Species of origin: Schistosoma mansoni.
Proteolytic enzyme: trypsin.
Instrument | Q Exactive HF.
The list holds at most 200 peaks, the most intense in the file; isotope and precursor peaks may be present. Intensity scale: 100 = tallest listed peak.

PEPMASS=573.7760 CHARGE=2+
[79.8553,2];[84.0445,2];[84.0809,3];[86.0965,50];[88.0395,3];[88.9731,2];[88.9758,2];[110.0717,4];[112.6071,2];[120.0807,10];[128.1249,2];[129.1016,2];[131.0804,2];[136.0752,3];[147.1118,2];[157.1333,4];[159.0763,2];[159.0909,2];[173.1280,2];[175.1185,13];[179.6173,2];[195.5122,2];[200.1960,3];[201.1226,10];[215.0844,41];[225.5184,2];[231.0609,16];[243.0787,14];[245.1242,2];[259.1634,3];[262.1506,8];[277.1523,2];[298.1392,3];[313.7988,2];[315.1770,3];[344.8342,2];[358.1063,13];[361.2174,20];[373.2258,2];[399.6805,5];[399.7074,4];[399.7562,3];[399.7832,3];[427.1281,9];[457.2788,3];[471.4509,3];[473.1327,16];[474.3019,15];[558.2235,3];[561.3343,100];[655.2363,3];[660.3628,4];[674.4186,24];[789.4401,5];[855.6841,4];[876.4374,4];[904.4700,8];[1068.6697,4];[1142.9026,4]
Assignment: C[+39.9949]VDDISIVSR
Match confidence: favoured, 75%
Runners-up: nothing close
Measured neutral mass: 1145.537 Da
Interpreted peaks:
y5 561.33
L/I immonium 86.10
a2 215.08
y6 674.42
y3 361.22
b4 473.13
internal DD 231.06
y4 474.30
b2 243.08
b3 358.11
y1 175.12
internal IS 201.12
y2 262.15
y8 904.47
y7 789.44
D immonium 88.04
b6-H2O 655.24
y4-NH3 457.28
y2-NH3 245.12
internal IS-CO 173.13